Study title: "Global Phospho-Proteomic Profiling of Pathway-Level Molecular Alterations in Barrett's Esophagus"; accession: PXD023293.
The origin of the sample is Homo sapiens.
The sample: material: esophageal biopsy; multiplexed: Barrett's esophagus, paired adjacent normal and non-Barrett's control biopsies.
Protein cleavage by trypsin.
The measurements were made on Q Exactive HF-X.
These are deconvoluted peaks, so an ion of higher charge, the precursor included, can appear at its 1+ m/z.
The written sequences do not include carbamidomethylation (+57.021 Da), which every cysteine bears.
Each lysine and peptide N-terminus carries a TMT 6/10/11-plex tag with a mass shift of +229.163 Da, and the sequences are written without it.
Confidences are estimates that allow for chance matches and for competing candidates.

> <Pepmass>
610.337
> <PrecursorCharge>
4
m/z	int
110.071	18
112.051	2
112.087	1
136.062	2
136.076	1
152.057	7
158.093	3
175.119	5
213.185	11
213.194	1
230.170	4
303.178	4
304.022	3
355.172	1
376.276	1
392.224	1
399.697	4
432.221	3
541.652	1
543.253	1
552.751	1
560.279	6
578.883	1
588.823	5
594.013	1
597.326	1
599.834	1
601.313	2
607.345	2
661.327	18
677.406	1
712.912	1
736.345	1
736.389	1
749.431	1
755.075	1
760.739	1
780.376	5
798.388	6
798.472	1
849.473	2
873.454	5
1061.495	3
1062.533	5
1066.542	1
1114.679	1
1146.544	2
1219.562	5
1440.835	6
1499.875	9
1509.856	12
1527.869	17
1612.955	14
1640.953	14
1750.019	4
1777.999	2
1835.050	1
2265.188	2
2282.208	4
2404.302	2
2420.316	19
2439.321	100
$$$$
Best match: RQEGGKAPASSLHTQEAGR (prob. 0.99)
Mods: only the fixed ones
Monoisotopic mass: 2437.3192 Da
Bond coverage: 10 of 18
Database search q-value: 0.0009
Protein: Supervillin (SVIL, O95425)
Species: Homo sapiens
Observed mass: 2437.319 Da
Order not fixed by the main ion series: R1-K6, A7-A9, A17-G18
Identified fragments:
  110.07 imm(H)
  112.09 imm(R-NH3)
  158.09 y1-NH3
  175.12 y1
  230.17 cleaved tag
  303.18 y3
  399.70 y7^2
  432.22 y4
  543.25 y5-NH3
  560.28 y5
  661.33 y6
  677.41 b9^2
  780.38 y7-H2O
  798.39 y7
  1114.68 b6
  1440.84 b10
  1499.88 a11
  1509.86 b11-H2O
  1527.87 b11
  1612.96 a12
  1640.95 b12
  1750.02 a13
  1778.00 b13